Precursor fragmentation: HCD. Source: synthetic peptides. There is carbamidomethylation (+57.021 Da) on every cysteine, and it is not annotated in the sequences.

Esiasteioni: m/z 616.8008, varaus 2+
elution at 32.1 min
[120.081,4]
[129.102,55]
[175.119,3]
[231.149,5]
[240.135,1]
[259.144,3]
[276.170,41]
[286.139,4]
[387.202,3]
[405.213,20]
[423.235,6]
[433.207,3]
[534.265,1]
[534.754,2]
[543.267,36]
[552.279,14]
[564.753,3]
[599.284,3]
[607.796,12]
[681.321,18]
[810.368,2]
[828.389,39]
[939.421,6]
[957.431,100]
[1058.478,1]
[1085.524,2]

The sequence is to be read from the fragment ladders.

Precursor neutral mass is 1231.587 Da (m/z 616.8008, charge state 2+).

We read the y series from the C-terminus, starting from water plus a proton (19.018):
y1 175.119: +156.101 = R
y3 423.235: +248.116 = possibly F + T (order not shown)
y(n) 828.389: +405.154 = unidentified residues
y(n) 1085.524: +257.135 = possibly A + W, or E + K, or R + T (order not shown)
Intact peptide (MH+) less the final y ion: 147.07 = F

The b ladder begins at 1.007 (a proton) and is read from the N-terminus:
b2 276.170: +275.163 = possibly F + K (order not shown)
b3 405.213: +129.043 = E
b4 552.279: +147.066 = F
b5 681.321: +129.042 = E
b6 810.368: +129.047 = E
b7 957.431: +147.063 = F
b8 1058.478: +101.047 = T
What is left from the last b ion to MH+ less water: 156.11 = R

Given the precursor mass, the b ion at 276.170 and the y ion at 1085.524 break bonds that are 128.09 apart: K

The assignment is FKEFEEFTR, and calculation gives its mass as 1231.587 Da.

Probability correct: 99%
Peaks accounted for:
m/z 175.119: y1
m/z 423.235: y3
m/z 828.389: y6
m/z 1085.524: y8
m/z 543.267: y8++
m/z 276.170: b2
m/z 405.213: b3
m/z 552.279: b4
m/z 681.321: b5
m/z 810.368: b6
m/z 957.431: b7
m/z 1058.478: b8
m/z 534.754: y8-NH3++
m/z 259.144: b2-NH3
m/z 387.202: b3-H2O
m/z 534.265: b4-H2O
m/z 939.421: b7-H2O
m/z 607.796: prec-H2O++
m/z 120.081: immonium F